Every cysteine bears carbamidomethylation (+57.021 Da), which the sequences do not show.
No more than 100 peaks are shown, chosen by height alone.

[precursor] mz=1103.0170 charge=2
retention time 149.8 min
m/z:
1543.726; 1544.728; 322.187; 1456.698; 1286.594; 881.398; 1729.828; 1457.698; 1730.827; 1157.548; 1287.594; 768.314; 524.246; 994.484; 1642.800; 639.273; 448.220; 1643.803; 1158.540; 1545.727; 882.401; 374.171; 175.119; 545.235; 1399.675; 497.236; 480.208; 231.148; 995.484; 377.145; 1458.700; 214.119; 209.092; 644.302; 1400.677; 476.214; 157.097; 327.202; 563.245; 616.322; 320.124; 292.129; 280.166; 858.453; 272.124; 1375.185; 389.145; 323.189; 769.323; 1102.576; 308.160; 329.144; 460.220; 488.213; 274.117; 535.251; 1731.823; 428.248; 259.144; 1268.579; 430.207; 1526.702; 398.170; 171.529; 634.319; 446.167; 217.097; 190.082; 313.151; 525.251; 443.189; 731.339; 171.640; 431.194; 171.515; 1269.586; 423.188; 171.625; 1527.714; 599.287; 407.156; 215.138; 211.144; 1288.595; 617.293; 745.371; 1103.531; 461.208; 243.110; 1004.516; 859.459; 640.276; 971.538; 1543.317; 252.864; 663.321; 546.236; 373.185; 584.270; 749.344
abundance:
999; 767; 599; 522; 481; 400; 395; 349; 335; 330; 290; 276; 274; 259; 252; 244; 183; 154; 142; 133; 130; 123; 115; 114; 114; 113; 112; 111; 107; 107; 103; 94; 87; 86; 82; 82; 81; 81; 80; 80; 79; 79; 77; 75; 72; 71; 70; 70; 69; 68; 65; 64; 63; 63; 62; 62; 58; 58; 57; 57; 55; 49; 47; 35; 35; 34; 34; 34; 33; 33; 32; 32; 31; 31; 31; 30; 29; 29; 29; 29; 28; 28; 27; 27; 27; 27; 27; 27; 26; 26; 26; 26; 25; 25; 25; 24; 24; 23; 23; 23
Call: GVDGFSVSGIEYLLEDSDFR
Estimated confidence: confident, 99%
Runners-up: -
Chemical formula: C98H145N23O35
Mass error: -3.6 ppm
Matched intensity: 78%
Cleavages seen: 17 of 19
Protein: Glycosyl hydrolase family 13 catalytic domain-containing protein (NEMVEDRAFT_v1g122234, A7SL23)
Residues: 150-169
Species: Nematostella vectensis
Measured neutral mass: 2204.019 Da
Order taken from the database: G1-V2, S17-D18
Peak identities:
157.097 → b2
175.119 → y1
272.124 → b3
274.117 → internal GFS-H2O
292.129 → internal GFS
320.124 → internal DGF
322.187 → y2
323.189 → y2 13C
329.144 → b4
407.156 → internal DGFS
448.220 → a5
476.214 → b5
524.246 → y4
525.251 → y4 13C
535.251 → a6
545.235 → b6-H2O
546.236 → b6-H2O 13C
563.245 → b6
639.273 → y5
640.276 → y5 13C
644.302 → b7-H2O
731.339 → b8-H2O
749.344 → b8
768.314 → y6
769.323 → y6 13C
881.398 → y7
882.401 → y7 13C
994.484 → y8
995.484 → y8 13C
1157.548 → y9
1268.579 → y10-H2O
1269.586 → y10-H2O 13C
1286.594 → y10
1287.594 → y10 13C
1288.595 → y10 13C2
1399.675 → y11
1400.677 → y11 13C
1456.698 → y12
1457.698 → y12 13C
1458.700 → y12 13C2
1526.702 → y13-NH3
1527.714 → y13-NH3 13C
1543.726 → y13
1544.728 → y13 13C
1545.727 → y13 13C2
1642.800 → y14
1643.803 → y14 13C
1729.828 → y15
1730.827 → y15 13C
1731.823 → y15 13C2

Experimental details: The sample derives from Nematostella vectensis. The peptides come from proteins digested with trypsin. Tandem mass spectra were obtained on Q Exactive by means of HCD fragmentation.